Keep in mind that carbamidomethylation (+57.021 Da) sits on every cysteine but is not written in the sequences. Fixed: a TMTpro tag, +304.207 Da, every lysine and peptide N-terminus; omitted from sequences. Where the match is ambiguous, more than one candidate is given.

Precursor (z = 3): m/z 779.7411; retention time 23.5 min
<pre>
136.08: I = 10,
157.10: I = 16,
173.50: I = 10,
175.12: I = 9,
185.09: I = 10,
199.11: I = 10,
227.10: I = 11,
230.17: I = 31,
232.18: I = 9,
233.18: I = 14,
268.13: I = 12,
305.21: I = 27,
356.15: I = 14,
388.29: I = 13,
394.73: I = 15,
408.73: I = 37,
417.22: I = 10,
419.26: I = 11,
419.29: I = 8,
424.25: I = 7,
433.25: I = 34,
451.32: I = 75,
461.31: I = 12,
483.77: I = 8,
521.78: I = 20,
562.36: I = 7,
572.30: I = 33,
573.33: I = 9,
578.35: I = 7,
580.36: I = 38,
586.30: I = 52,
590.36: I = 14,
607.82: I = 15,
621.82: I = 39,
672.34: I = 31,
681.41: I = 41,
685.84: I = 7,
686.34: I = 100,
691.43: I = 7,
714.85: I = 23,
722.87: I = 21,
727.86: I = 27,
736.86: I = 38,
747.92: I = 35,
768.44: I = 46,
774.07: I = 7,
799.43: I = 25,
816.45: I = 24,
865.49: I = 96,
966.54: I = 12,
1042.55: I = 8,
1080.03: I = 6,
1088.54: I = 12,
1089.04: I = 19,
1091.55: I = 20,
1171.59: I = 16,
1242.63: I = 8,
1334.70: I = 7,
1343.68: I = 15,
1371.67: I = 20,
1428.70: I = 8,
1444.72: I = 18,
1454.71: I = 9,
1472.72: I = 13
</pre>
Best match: REPEPEEAETPSTEK, confident
Share of listed intensity explained: 71%
Observed mass: 2336.201 Da
Peak annotations: 157.10 (internal-PS-CO); 185.09 (internal-PS); 199.11 (internal-TP); 227.10 (internal-EP); 305.21 (whole tag); 356.15 (internal-EPE); 408.73 (b4^2); 424.25 (y5-H2O^2); 433.25 (y5^2); 451.32 (y1); 461.31 (b1); 483.77 (y6^2); 521.78 (b6^2); 562.36 (a2); 573.33 (b2-NH3); 580.36 (y2); 586.30 (b7^2); 590.36 (b2); 621.82 (b8^2); 681.41 (y3); 686.34 (b9^2); 727.86 (b10-H2O^2); 736.86 (b10^2); 768.44 (y4); 774.07 (precursor-NH3^3); 799.43 (b4-NH3); 816.45 (b4); 865.49 (y5); 966.54 (y6); 1042.55 (b6); 1171.59 (b7); 1242.63 (b8); 1343.68 (a9); 1371.67 (b9); 1444.72 (a10); 1454.71 (b10-H2O); 1472.72 (b10)

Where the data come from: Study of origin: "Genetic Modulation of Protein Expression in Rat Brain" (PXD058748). The sample was sourced from Rattus norvegicus. Sample conditions: material: whole brain. Digestion was done with trypsin. Instrument: Orbitrap Fusion (fragmentation by HCD).